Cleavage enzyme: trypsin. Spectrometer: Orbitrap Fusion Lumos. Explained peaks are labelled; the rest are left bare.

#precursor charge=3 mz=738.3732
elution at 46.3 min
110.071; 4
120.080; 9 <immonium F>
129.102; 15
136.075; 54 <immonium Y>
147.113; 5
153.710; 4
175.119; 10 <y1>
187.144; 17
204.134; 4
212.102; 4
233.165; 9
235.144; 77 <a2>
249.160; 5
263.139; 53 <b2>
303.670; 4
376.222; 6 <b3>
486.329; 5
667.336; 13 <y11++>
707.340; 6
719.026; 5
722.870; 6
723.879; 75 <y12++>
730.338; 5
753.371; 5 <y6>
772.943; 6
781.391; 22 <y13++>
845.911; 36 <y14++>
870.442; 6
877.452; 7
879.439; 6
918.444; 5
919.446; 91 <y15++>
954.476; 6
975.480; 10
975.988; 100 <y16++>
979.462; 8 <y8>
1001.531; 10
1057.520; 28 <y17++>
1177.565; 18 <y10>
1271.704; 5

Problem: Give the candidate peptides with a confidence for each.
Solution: VYLFEDLRPTPEC[+57.0215]SFAIR
Match probability: 0.99

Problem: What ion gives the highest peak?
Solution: m/z 975.988 is y16++: the last 16 residues (LFEDLRPTPECSFAIR), charge 2+.

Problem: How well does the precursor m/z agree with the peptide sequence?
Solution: By calculation the m/z is 738.3735, which means an error of -0.4 ppm.

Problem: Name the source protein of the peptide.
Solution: Phosphoglucomutase (PIOMA14_II_0795, A0A0S3UPC1), residues 163 to 180 (shared; other genes: 9).

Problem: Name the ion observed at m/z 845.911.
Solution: Peak at m/z 845.911, assigned y14++: the last 14 residues (EDLRPTPECSFAIR), charge 2+.